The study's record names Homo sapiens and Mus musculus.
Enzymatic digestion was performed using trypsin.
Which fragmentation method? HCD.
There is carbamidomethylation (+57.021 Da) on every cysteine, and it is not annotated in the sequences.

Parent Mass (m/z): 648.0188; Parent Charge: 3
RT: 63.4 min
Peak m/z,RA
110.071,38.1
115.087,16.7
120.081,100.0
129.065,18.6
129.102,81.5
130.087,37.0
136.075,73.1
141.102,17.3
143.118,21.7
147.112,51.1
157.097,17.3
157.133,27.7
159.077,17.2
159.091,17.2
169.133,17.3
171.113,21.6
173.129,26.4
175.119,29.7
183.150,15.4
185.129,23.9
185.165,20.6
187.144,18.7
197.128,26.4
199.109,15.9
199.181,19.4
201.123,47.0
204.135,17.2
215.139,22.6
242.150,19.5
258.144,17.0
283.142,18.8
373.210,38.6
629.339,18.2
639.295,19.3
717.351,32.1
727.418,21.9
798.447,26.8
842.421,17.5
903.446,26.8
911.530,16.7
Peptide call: KLAEWVAIQSVSAWPEK
Conf.: 90%
Modifications: none
Error: -0.7 ppm
Matched intensity: 34%
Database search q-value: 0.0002
From protein: Cytosolic non-specific dipeptidase (Cndp2, Q9D1A2)
Protein positions: 21-37
Protein's organism: Mus musculus
Neutral mass: 1941.035 Da
Residues the ladder does not order: K1-V6, S10-V11, S12-W14, P15-E16
Marked peaks:
  129.10 y1-H2O
  130.09 y1-NH3
  147.11 y1
  159.09 imm W
  258.14 y2-H2O
  373.21 y3
  717.35 y6
  727.42 b6
  798.45 b7
  842.42 y15-NH3++
  903.45 y8
  911.53 b8